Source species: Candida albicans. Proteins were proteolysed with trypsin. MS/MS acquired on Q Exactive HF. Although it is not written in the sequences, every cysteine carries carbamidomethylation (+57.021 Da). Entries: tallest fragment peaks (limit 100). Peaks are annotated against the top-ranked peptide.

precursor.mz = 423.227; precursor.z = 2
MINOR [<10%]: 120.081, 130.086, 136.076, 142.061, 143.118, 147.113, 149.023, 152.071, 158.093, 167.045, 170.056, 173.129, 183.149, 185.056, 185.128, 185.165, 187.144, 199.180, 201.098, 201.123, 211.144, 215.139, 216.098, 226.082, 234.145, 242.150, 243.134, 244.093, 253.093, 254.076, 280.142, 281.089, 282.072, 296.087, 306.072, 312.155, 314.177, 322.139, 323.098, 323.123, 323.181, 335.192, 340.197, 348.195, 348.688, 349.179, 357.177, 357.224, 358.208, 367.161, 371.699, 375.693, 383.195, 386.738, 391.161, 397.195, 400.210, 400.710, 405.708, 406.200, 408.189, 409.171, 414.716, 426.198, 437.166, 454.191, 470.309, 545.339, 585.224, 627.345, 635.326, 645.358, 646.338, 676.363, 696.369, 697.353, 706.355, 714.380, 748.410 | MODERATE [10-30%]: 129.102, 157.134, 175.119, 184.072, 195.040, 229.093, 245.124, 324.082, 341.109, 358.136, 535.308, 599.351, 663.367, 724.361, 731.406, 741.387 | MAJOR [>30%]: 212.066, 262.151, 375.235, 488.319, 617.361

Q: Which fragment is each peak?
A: {"y1-17": 158.093, "internal IS-28": 173.129, "y1": 175.119, "a2": 201.098, "internal IS": 201.123, "b2-17": 212.066, "internal EL-28": 215.139, "internal NE-28": 216.098, "internal NE-18": 226.082, "b2": 229.093, "internal EL": 243.134, "internal NE": 244.093, "y2-17": 245.124, "y2": 262.151, "b3-17": 341.109, "internal NEL": 357.177, "y3-18": 357.224, "b3": 358.136, "y3-17": 358.208, "y3": 375.235, "p-17(2+)": 414.716, "b4-17": 454.191, "y4-18": 470.309, "y4": 488.319, "y5-18": 599.351, "y5": 617.361, "y6-17": 714.380, "y6": 731.406}

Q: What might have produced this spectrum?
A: NNELISR
Probability: 0.99

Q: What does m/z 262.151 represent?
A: The ion observed at m/z 262.151 is y2. It represents the last 2 residues (SR), charge 1+.

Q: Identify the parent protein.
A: Alpha-1,2-mannosidase (CAALFM_CR06030CA, A0A1D8PT50), residues 280 to 286.

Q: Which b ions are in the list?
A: b2 and b3.